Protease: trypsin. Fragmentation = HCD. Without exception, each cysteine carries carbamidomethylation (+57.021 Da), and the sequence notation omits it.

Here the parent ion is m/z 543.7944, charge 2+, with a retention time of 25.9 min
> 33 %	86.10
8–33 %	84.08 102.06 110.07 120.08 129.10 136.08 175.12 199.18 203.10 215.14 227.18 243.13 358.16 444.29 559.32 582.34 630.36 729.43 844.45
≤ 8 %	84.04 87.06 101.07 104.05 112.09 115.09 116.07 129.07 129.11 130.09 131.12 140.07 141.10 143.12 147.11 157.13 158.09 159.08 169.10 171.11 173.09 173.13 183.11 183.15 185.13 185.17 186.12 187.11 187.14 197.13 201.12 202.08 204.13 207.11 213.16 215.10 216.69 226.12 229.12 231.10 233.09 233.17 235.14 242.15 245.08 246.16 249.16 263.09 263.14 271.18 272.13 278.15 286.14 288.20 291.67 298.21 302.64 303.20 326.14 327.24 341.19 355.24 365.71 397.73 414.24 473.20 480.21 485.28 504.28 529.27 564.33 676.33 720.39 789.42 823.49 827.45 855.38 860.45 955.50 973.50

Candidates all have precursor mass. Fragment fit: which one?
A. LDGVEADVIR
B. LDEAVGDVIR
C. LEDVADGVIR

C, i.e. LEDVADGVIR.

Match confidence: 99%
Assigned peaks: 84.04 imm. E-H2O; 86.10 imm. L/I; 102.06 imm. E; 112.09 imm. R-NH3; 129.11 imm. R; 143.12 internal-VA-CO; 158.09 y1-NH3+; 171.11 internal-VA; 175.12 y1+; 185.17 internal-VI-CO; 187.11 internal-DV-CO; 213.16 internal-VI; 215.10 internal-DV; 215.14 a2+; 243.13 b2+; 245.08 internal-ED; 271.18 y2-NH3+; 272.13 internal-DGV; 286.14 internal-DVA; 288.20 y2+; 358.16 b3+; 444.29 y4+; 559.32 y5+; 630.36 y6+; 729.43 y7+; 844.45 y8+; 973.50 y9+
Probably mixed in: LLALGDSNVGK/2 at m/z 543.81, with 147.11 y1+; 204.13 y2+; 227.18 b2+; 298.21 b3+; 303.20 y3+; 504.28 y5+; 676.33 y7+; 860.45 y9+